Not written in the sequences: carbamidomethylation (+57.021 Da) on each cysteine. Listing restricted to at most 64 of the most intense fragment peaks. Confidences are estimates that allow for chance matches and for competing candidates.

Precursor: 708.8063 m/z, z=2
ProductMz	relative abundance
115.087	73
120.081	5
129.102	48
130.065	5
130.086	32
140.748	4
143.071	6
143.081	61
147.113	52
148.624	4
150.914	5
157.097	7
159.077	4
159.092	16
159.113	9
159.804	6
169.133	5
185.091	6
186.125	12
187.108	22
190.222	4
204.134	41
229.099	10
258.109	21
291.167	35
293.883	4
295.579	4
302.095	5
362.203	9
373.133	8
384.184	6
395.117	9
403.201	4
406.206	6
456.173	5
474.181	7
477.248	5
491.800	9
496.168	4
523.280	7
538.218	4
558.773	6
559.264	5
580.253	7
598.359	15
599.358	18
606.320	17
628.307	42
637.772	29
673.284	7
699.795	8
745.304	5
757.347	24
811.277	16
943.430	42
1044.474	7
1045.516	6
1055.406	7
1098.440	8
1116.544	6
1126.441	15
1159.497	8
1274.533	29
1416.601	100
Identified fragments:
y1 +K: 147.113
y2 +G: 204.134
y3 +S: 291.167
y4 +A: 362.203
y6 +PF: 606.320
y7 +E[+21.9819]: 757.347
y8 +W: 943.430
y9 +T: 1044.474
y10 +D: 1159.497
y10++: 580.253
y11 +D: 1274.533
y11++: 637.772
y12++ +A: 673.284
b2 +AA: 143.081
b3 +D: 258.109
b4 +D: 373.133
b5 +T: 474.181
b7 +WE[+21.9819]: 811.277
b9 +PF: 1055.406
b10 +A: 1126.441
y1-H2O: 129.102
y1-NH3: 130.086
y2-H2O: 186.125
y2-NH3: 187.108
b5-H2O: 456.173
a2: 115.087
p-H2O++: 699.795
p: 1416.601
int AS: 159.077
int ADD: 302.095
imm. F: 120.081
imm. W: 159.092
Assignment: AADDTWEPFASGK, carrying a sodium ion in place of a proton (+21.982 Da) at an undetermined site (confidence 90%)
Taxon: Homo sapiens; Precursor neutral mass: 1415.598 Da

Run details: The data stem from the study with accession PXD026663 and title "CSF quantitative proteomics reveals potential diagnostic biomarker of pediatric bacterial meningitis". Organism(s): Homo sapiens. Digest: trypsin. The instrument used was Q Exactive. Charge deconvolution was applied to those fragments whose charge was readable.